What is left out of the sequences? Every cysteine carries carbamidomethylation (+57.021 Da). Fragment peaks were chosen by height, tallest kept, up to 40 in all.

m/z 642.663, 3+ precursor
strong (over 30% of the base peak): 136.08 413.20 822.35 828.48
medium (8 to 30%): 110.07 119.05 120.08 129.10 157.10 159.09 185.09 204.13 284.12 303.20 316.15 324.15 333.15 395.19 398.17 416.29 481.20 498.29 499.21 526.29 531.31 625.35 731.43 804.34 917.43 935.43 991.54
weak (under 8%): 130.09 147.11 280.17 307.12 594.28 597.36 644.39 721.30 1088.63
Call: WHPGENTLYPSIDLVGK [high]
Mods: none
Calculated monoisotopic mass: 1924.9683 Da
Share of listed intensity explained: 84%
Bonds covered: 12 of 16
Observed mass: 1924.967 Da
Residues whose order the peaks leave open: W1-H2, P3-N6
Fragment annotation:
y1	147.11
y2	204.13
y3	303.20
y4	416.29
y5	531.31
y6	644.39
y7	731.43
y8	828.48
y9	991.54
b2	324.15
b6	721.30
b7	822.35
b8	935.43
y1-18	129.10
y1-17	130.09
b7-18	804.34
b8-18	917.43
int(VG)	157.10
int(PS)	185.09
int(PGE)	284.12
int(SID)	316.15
int(PGEN)	398.17
int(PSID)	413.20
int(PGENT)	499.21
int(PSIDL)	526.29
int(PSIDLV)	625.35
imm(H)	110.07
imm(Y)	136.08
imm(W)	159.09

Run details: Conditions of this sample: material: cell pellet. Proteolysis: trypsin. Acquired on Q Exactive.